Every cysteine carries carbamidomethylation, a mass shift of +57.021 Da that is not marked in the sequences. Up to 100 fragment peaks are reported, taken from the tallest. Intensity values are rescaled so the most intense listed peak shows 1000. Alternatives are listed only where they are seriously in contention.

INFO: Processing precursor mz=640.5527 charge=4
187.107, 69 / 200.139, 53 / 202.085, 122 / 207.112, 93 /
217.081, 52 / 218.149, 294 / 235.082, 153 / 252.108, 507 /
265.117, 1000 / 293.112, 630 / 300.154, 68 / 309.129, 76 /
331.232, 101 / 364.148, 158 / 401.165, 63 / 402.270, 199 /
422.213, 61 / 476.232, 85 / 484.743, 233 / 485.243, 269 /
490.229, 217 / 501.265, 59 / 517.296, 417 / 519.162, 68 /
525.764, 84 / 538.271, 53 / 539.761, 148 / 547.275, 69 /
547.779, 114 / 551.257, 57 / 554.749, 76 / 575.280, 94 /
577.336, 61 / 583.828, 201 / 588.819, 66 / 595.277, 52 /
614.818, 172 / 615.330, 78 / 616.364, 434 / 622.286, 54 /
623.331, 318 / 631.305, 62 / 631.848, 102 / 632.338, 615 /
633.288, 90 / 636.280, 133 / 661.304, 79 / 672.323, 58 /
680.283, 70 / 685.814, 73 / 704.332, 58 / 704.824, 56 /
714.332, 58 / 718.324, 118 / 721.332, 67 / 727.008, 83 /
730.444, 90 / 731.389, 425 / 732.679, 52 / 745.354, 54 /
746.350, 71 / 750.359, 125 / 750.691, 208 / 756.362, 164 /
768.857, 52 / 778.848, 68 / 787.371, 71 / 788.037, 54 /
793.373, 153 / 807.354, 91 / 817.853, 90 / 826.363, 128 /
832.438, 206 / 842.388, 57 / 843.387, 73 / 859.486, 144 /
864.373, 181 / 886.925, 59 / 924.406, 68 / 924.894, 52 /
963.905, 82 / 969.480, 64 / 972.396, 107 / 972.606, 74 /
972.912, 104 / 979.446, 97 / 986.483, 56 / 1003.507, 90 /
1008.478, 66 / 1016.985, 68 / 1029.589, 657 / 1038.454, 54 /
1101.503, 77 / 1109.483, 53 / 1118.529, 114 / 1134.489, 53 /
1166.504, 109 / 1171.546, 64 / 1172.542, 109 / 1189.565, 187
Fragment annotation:
- 200.139: y2-H2O
- 217.081: int TD
- 218.149: y2
- 265.117: a2
- 293.112: b2
- 300.154: int DAI
- 331.232: y3
- 364.148: b3
- 401.165: int DVDA
- 402.270: y4
- 517.296: y5
- 551.257: y11-NH3²⁺
- 616.364: y6
- 636.280: b10²⁺
- 685.814: b11²⁺
- 721.332: b12²⁺
- 731.389: y7
- 732.679: y20³⁺
- 756.362: y21³⁺
- 768.857: y15-NH3²⁺
- 778.848: b13²⁺
- 807.354: b14²⁺
- 832.438: y8
- 864.373: b15²⁺
- 886.925: y17-NH3²⁺
- 963.905: b17-NH3²⁺
- 986.483: y10-NH3
- 1003.507: y10
- 1008.478: y19-NH3²⁺
- 1016.985: y19²⁺
- 1101.503: y11-NH3
- 1118.529: y11
- 1134.489: b9
- 1171.546: y12-H2O
- 1172.542: y12-NH3
- 1189.565: y12
What it could be: {"YEAYGWHVQHVADGNTDVDAIAK": "almost certain"}
PTMs: none
Monoisotopic mass: 2558.1826 Da
Matched intensity: 44%
Cleavages seen: 16 of 22
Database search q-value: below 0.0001
Neutral mass: 2558.182 Da
Likely also present: NHGLELTVLER, charge 2, m/z 640.85; its peaks: b2 252.108, b3 309.129, b4 422.213, y6 730.444, y7 859.486, y9 1029.589

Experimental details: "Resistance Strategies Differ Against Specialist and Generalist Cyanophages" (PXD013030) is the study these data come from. Proteins extracted in 2% SDC with sonication, reduced, alkylated and digested twice with trypsin, desalted on C18 tips; label-free reverse-phase nanoLC (180 min gradient) on a Q Exactive Plus, positive mode, top-10 HCD. Protein cleavage by trypsin. Fragmentation was carried out by HCD.